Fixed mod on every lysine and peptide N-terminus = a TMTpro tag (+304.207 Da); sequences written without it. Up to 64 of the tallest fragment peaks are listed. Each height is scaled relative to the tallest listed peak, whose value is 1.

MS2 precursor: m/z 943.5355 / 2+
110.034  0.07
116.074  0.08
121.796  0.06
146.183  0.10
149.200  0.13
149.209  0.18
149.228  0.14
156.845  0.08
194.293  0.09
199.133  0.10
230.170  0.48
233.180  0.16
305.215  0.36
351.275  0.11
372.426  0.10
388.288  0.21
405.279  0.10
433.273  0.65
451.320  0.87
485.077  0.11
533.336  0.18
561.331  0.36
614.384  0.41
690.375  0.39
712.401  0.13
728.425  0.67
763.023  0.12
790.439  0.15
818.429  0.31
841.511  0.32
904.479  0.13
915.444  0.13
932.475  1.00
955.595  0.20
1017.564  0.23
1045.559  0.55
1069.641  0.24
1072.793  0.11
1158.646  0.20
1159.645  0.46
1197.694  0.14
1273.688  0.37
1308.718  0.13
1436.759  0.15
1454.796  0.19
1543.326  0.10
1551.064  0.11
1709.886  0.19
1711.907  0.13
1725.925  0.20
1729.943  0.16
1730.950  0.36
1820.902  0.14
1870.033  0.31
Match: QQEQNIINYK 0.99
Modified residues: only the fixed ones
Calculated monoisotopic mass: 1885.0555 Da
Mass error: +0.5 ppm
Intensity explained: 55%
Source protein: Alpha-actinin-3 (Actn3, O88990)
Location: 686-695
Observed mass: 1885.056 Da
Order taken from the database: none
Fragment matches:
b5 932.48
y1 451.32
y3 728.43
b1 433.27
b6 1045.56
y2 614.38
b3 690.38
whole tag 305.22
b2 561.33
y4 841.51
b4 818.43
a6 1017.56
b7 1158.65
a2 533.34
y9-NH3 1436.76
a4 790.44
a5 904.48
y8-NH3 1308.72
b5-NH3 915.44
a1 405.28

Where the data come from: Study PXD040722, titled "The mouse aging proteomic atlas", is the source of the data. The biological source of the sample is Mus musculus. Sample details: strain: C57BL/6J; genotype: wild type; mixed in run: ages 6, 15, 24 and 30 months. Proteins were proteolysed with trypsin. Mass spectrometer used: Orbitrap Fusion Lumos.